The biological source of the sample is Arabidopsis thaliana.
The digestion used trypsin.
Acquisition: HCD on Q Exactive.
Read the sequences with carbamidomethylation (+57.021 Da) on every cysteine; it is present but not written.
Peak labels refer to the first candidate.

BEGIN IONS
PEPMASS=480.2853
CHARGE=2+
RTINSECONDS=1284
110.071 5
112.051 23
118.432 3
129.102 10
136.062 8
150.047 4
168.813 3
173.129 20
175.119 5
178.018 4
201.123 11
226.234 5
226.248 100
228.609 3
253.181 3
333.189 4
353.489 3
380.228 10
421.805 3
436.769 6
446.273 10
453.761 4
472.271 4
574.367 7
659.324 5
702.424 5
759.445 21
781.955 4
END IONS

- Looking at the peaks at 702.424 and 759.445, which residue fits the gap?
  Subtraction gives 57.021, which matches the residue mass of glycine (G) (57.021).

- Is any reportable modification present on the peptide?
  Modifications to report: none.

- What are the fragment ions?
  173.129 [a2], 175.119 [y1], 201.123 [b2], 333.189 [y3], 380.228 [y7++], 436.769 [y8++], 446.273 [y4], 574.367 [y5], 702.424 [y6], 759.445 [y7]

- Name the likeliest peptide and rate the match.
  SLGQKLASR [0.99]

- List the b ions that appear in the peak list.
  b2.

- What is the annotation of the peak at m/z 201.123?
  m/z 201.123 is due to b2, that is, the first 2 residues (SL), charge 1+.

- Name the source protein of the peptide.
  Catalase-2 (CAT2, P25819), residues 477 to 485 (not unique: other genes encoding it, 5).